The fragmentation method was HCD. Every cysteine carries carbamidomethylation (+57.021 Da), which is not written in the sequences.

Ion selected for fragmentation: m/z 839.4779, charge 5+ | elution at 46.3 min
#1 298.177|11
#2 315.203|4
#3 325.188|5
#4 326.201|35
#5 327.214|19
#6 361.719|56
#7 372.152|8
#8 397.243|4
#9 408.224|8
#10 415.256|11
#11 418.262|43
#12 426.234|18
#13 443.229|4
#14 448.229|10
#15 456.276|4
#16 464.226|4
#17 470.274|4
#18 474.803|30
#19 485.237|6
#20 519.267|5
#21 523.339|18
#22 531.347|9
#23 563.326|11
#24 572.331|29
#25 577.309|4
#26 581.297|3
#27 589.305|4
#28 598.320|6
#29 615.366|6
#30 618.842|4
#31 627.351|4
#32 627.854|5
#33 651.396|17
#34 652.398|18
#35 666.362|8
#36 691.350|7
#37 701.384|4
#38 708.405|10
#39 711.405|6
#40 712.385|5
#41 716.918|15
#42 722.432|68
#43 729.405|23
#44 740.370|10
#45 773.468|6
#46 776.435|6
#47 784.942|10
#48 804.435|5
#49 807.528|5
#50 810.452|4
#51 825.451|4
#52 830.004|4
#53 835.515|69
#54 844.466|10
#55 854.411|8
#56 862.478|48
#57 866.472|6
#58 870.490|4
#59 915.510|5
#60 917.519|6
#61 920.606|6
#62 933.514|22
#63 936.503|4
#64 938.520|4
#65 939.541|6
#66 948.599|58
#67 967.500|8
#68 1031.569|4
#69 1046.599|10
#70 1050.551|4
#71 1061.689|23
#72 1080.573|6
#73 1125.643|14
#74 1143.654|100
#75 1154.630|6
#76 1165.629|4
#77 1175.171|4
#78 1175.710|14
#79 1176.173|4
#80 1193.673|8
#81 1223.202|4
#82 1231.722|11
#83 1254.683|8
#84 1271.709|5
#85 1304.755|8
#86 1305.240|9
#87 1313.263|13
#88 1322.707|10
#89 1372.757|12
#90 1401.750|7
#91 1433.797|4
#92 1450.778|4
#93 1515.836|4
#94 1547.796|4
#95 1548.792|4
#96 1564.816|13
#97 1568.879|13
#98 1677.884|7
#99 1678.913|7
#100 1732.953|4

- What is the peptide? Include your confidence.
  RAVPVQALLLNQELLLNPTHQIYPVTQPLAPVHNPISV, 99%

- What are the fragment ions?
  - y4, 415.256
- y6, 666.362
- y8, 862.478
- y9, 933.514
- y10, 1046.599
- y11, 1143.654
- y11 2+, 572.331
- y12, 1271.709
- y13, 1372.757
- y15, 1568.879
- y15 2+, 784.942
- y16 2+, 866.472
- y21 2+, 1154.630
- b3, 327.214
- b5, 523.339
- b6, 651.396
- b6 2+, 326.201
- b7, 722.432
- b7 2+, 361.719
- b8, 835.515
- b8 2+, 418.262
- b9, 948.599
- b9 2+, 474.803
- b10, 1061.689
- b10 2+, 531.347
- b12 2+, 652.398
- b13 2+, 716.918
- b14 2+, 773.468
- b15 2+, 830.004
- b21 2+, 1175.171
- b22 2+, 1231.722
- b23 2+, 1313.263
- y4-H2O, 397.243
- y8-H2O, 844.466
- y9-H2O, 915.510
- y11-H2O, 1125.643
- y11-H2O 2+, 563.326
- y12-NH3, 1254.683
- y12-H2O 2+, 627.351
- y12-NH3 2+, 627.854
- y15-NH3 2+, 776.435
- b13-NH3 2+, 708.405
- b22-NH3 2+, 1223.202
- a9, 920.606
- PVT internal, 298.177
- PVQ internal, 325.188
- NQE internal, 372.152
- LNPT internal, 426.234
- PVHN internal, 448.229
- PTHQ internal, 464.226
- LNQE internal, 485.237
- PTHQI internal, 577.309
- PLAPVH internal, 615.366
- PTHQIY internal, 740.370

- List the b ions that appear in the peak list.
  b3, b5, b6, b7, b8, b9, b10, b12, b13, b14, b15, b21, b22 and b23.

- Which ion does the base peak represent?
  The ion observed at m/z 1143.654 is y11. It represents the last 11 residues (PLAPVHNPISV), charge 1+.